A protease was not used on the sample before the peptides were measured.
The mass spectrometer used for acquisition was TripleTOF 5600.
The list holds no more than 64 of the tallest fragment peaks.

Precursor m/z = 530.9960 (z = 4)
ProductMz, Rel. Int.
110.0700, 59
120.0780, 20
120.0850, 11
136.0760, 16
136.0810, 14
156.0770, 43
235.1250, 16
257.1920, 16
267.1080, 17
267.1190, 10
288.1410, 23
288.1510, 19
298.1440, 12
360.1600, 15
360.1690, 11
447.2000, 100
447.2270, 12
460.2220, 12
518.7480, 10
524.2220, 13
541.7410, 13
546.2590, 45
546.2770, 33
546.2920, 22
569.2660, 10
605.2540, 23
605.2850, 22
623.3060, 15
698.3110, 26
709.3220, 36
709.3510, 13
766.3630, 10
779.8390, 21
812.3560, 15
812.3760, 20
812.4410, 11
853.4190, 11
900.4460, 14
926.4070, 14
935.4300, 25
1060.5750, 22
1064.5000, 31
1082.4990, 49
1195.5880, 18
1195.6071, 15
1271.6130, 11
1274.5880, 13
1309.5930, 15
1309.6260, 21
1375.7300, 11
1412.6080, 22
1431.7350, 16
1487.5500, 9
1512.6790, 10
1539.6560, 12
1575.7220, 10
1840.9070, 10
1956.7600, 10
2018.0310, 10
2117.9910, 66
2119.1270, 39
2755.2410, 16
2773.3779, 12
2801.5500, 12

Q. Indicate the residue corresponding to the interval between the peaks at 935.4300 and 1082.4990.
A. Spacing 147.0690 -> phenylalanine (F), residue mass 147.0684.

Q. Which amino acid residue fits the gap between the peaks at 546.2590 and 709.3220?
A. They sit 163.0630 apart, and that matches tyrosine (Y) (residue mass 163.0633).

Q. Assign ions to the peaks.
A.
110.07: imm H
120.08: imm F
136.08: imm Y
156.08: y1
235.13: b2
288.14: b3-H2O
298.14: int. PAE
360.17: y3
447.20: y4
541.74: b10^2
546.26: y5
698.31: b13-NH3^2
709.32: y6
779.84: b14-NH3^2
812.36: y7
926.41: y8
935.43: b9
1064.50: b10-H2O
1082.50: b10
1195.59: b11
1309.63: b12
1412.61: b13
1575.72: b14

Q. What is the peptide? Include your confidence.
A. HPAENGKSNFLNCYVSGFH
Probability correct: 99%
Close rivals: -

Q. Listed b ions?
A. b2, b9, b10, b11, b12, b13 and b14.

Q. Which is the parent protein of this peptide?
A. Beta-2-microglobulin (B2M, P61769), residues 33 to 51.